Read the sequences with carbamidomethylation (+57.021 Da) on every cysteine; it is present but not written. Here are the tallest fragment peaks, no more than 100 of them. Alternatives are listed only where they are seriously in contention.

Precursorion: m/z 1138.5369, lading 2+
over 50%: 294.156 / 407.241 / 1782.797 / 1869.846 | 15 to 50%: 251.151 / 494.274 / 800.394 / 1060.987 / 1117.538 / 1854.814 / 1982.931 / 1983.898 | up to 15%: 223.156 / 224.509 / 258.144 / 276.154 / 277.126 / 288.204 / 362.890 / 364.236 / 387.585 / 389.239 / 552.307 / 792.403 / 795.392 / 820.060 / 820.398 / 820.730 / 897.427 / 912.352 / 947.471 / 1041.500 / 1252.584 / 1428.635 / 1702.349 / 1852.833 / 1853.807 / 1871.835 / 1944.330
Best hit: [Carbamyl]-LHISPSNMTNQNTNEYLEK (confidence 99%)
Elemental formula: C95H150N28O35S
Cleavages seen: 9 of 18
Source protein: Histone deacetylase 1 (HDAC1, Q13547)
Residues: 343-361
Organism: Homo sapiens
Peak assignments: 223.156 -> internal-HI-28, 251.151 -> internal-HI, 258.144 -> y2-18, 276.154 -> y2, 294.156 -> b2, 389.239 -> y3, 407.241 -> b3, 494.274 -> b4, 552.307 -> y4, 792.403 -> b7, 795.392 -> y6, 1252.584 -> y10, 1782.797 -> y15, 1852.833 -> y16-17, 1869.846 -> y16, 1982.931 -> y17, 1983.898 -> b17-17

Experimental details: The sample under study is from Homo sapiens. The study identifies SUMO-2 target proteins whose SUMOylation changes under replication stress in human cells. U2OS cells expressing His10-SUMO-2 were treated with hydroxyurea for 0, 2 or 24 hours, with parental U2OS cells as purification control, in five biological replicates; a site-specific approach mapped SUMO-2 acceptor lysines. Conditions of this sample: strain: U2OS; treatment: hydroxyurea; time: 2 h; extract: His10-SUMO-2 conjugate purification (denaturing). The proteins had been digested by trypsin. Fragmentation method: HCD.